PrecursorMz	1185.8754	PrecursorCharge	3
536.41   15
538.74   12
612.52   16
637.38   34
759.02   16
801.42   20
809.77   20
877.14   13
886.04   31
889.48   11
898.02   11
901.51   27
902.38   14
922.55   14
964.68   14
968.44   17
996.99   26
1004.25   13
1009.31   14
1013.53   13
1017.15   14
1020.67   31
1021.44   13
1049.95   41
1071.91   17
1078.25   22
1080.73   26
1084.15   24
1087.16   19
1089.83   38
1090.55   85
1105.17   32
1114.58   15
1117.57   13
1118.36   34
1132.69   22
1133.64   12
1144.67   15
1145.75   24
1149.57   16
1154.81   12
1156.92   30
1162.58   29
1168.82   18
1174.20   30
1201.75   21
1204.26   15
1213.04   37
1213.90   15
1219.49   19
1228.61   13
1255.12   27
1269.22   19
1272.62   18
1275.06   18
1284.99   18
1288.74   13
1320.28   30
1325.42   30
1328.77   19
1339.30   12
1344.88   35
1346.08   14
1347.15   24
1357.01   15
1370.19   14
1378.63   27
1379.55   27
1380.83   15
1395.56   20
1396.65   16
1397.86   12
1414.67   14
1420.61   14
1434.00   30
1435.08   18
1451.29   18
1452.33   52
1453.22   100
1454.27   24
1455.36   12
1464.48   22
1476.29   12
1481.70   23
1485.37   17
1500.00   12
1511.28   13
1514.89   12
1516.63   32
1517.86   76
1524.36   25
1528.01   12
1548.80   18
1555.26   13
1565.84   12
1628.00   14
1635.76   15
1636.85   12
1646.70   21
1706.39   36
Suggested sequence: TIAENTNTGTELGTLSTTDADANDTFTYTSSNTK
Probability correct: 0.90
Also possible: none found
Formula: C146H231N39O64
Explained intensity: 15%
Bond coverage: 7 of 33
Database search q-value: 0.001
Annotation: y(5) at 536.41 | y(6) at 637.38 | y(8) at 901.51 | y(10) at 1149.57 | y(12) at 1378.63 | y(19)^2 at 1020.67 | y(23)^2 at 1213.04 | b(15) at 1516.63 | b(22)^2 at 1089.83 | b(11)-H2O at 1114.58 | b(12)-NH3 at 1228.61 | y(15) or y(31)^2 at 1635.76 | y(12)+i at 1379.55

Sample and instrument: Species listed for the study: Bathymodiolus thermophilus and Bathymodiolus azoricus. The sample: material: gill tissue. Digestion of the proteins employed trypsin. Expect fragment mass errors of up to 0.5 m/z.